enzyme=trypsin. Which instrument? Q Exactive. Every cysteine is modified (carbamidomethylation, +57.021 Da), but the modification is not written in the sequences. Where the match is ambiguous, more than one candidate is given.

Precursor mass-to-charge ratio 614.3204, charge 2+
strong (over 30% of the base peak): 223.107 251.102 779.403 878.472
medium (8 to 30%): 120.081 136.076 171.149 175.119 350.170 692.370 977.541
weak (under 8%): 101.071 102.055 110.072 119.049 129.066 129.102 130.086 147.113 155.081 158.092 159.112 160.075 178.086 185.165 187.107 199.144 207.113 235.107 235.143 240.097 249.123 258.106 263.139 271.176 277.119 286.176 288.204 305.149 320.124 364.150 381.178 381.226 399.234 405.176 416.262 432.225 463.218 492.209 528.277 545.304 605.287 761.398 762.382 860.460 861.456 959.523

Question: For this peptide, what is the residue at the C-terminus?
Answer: Arginine [R].

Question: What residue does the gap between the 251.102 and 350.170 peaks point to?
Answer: The peaks are 99.068 apart, matching valine (V) with residue mass 99.068.

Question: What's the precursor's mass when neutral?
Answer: A neutral mass of 1226.626 Da follows from (m/z − 1.00728) × 2.

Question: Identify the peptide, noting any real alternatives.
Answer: SYVVSFEQLR [very strong, 99%]

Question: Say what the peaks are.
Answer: imm Q at 101.071, imm E at 102.055, imm F at 120.081, imm Y at 136.076, y1-NH3 at 158.092, internal VS-CO at 159.112, internal VV-CO at 171.149, y1 at 175.119, internal VS at 187.107, internal VV at 199.144, internal SF-CO at 207.113, a2 at 223.107, internal SF at 235.107, internal YV-CO at 235.143, internal EQ-H2O at 240.097, internal FE-CO at 249.123, b2 at 251.102, internal EQ at 258.106, internal YV at 263.139, y2-NH3 at 271.176, internal FE at 277.119, internal VVS at 286.176, y2 at 288.204, b3 at 350.170, internal SFE at 364.150, y3-NH3 at 399.234, internal FEQ at 405.176, y3 at 416.262, internal VSFE at 463.218, internal SFEQ at 492.209, y4-NH3 at 528.277, y4 at 545.304, y5 at 692.370, y6-H2O at 761.398, y6-NH3 at 762.382, y6 at 779.403, y7-H2O at 860.460, y7 at 878.472, y8-H2O at 959.523, y8 at 977.541